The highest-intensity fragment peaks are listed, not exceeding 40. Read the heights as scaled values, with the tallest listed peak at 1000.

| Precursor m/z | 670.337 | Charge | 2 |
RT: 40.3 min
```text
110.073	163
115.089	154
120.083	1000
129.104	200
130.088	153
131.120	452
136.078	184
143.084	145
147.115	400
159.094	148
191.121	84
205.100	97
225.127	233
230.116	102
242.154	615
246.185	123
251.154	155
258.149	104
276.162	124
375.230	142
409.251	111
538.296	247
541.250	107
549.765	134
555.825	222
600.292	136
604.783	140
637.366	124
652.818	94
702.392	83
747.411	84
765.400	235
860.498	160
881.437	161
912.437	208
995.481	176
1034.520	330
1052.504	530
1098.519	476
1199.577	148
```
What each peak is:
147.115  y1
246.185  y2
409.251  y3
765.400  y6
912.437  y7
1098.519  y8
549.765  y8^2+
242.154  b2
129.104  y1-H2O
130.088  y1-NH3
1034.520  y8-CH4SO
541.250  y8-NH3^2+
225.127  b2-NH3
136.078  immonium Y
159.094  immonium W
Potential peptides: {"LQWM[Oxidation]NNQYVK": "near certain, 99%"}
Mods: oxidation on M4
Elemental formula: C60H90N16O17S
Bonds covered: 6 of 9
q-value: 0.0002
Source protein: Glutamate--tRNA ligase (gltX, A0A1D2LJ95)
Protein's organism: Brochothrix thermosphacta
Precursor neutral mass: 1338.659 Da
Probable second peptide in the scan: AAFGNDEVYVEK/2 at m/z 671.33, with b2 143.084, y2 276.162, y3 375.230, y4 538.296, y5 637.366, y7 881.437, y8 995.481, y9 1052.504, y10 1199.577

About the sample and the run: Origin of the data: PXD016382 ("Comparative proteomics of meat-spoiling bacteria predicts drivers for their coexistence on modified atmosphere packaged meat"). Recorded for this sample: material: bacterial cells; medium: meat simulation medium; time: exponential growth phase. Protein cleavage by trypsin. The spectra come from Q Exactive HF-X, and fragmentation was by HCD.